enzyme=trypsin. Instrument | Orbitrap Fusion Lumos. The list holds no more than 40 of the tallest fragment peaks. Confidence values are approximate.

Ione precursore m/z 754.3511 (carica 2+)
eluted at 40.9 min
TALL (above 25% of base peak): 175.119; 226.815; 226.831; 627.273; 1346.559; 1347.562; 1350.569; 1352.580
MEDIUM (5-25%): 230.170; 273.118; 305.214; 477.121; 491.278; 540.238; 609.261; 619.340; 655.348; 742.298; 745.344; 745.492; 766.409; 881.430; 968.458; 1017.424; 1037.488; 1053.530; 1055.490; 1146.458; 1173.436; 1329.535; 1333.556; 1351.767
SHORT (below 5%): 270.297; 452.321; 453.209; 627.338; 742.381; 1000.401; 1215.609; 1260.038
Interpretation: (tmtpro)-GEQFDSSYDR (confidence 0.99)
Modified residues: a TMTpro tag on the N-terminus
Calculated mass: 1506.6911 Da
Mass error: -2.3 ppm
Matched intensity: 40%
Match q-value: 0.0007
Source protein: Peptidyl-prolyl cis-trans isomerase (fkpA, Q6MK44)
Position in protein: 152-161
Precursor neutral mass: 1506.688 Da
Cleavage: one end was not made by the enzyme
Residues the ladder does not order: Y8-D9
Annotation:
175.119	y1
453.209	y3
540.238	y4
627.273	y5
742.298	y6
1017.424	y8
1146.458	y9
491.278	b2
619.340	b3
766.409	b4
881.430	b5
968.458	b6
1055.490	b7
273.118	y2-17
609.261	y5-18
1000.401	y8-17
1037.488	b7-18
745.344	precursor-18^2+
305.214	cleaved tag